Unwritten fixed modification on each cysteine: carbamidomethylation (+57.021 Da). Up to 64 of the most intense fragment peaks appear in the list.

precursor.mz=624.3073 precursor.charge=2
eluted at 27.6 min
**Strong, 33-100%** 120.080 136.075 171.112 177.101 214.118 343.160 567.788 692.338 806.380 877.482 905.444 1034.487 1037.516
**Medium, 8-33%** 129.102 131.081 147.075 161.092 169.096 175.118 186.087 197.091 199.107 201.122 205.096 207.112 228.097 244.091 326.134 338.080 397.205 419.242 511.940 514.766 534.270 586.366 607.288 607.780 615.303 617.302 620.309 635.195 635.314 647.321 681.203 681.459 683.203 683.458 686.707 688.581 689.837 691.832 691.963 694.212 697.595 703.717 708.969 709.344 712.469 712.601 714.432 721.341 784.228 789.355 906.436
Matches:
- VNEVNGTDLMR: 99%
Formula: C50H86N16O19S
Precursor mass error: +2.0 ppm
Backbone bonds with an ion: 8 of 10
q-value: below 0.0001
Order not shown by the fragments: V1-N2, L9-M10
Marked peaks: {"y1": 175.118, "b2-NH3": 197.091, "b2": 214.118, "b3-NH3": 326.134, "b3": 343.160, "y3": 419.242, "y4": 534.270, "precursor-H2O²⁺": 615.303, "y5-H2O": 617.302, "y5": 635.314, "y6": 692.338, "y7-NH3": 789.355, "y7": 806.380, "y8": 905.444, "y9": 1034.487}

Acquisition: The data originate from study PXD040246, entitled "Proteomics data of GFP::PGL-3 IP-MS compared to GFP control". The sample was taken from Caenorhabditis elegans. Conditions of this sample: material: embryos; treatment: heat stress (26 °C); extract: GFP-Trap immunoprecipitation. Digestion protease: trypsin. The peptide ions were fragmented by HCD; the mass spectrometer was Orbitrap Exploris 480.